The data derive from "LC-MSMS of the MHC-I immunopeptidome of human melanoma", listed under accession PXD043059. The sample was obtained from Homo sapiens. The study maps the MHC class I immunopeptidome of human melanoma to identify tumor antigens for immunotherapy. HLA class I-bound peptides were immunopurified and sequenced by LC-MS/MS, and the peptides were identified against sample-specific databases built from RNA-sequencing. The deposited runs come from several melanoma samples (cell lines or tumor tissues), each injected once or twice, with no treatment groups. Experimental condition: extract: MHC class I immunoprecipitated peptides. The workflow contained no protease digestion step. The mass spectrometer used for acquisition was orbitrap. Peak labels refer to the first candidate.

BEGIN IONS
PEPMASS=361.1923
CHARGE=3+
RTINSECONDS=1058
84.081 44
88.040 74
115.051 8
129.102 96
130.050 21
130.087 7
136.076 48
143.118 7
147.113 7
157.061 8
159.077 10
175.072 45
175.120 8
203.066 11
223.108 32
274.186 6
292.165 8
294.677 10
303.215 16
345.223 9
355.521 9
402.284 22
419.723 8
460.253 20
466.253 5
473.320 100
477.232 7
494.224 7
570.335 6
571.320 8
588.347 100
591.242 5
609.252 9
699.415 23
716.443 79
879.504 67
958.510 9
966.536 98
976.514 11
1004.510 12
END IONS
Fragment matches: {"y4": 473.320, "y5": 588.347, "y8": 966.536, "y1-H2O": 129.102, "y6": 716.443, "a1": 88.040, "y7": 879.504, "imm(Y)": 136.076, "a2": 175.072, "imm(K-NH3)": 84.081, "y6-NH3": 699.415, "y3": 402.284, "y2": 303.215, "b2": 203.066, "y5++": 294.677, "precursor-NH3+++": 355.521, "b5": 609.252, "int YK": 292.165, "y5-NH3": 571.320, "y1-NH3": 130.087, "y1": 147.113, "b4": 494.224, "y5-H2O": 570.335, "b5-H2O": 591.242}
Suggested sequence: DSYKDAVRK (0.99)
PTMs: none; Calculated mass: 1080.5564 Da; Error: -1.2 ppm; Explained intensity: 83%; Bonds covered: 8 of 8; From protein: RNA-binding protein 5 (RBM5, P52756); Location: 797-805; Precursor neutral mass: 1080.555 Da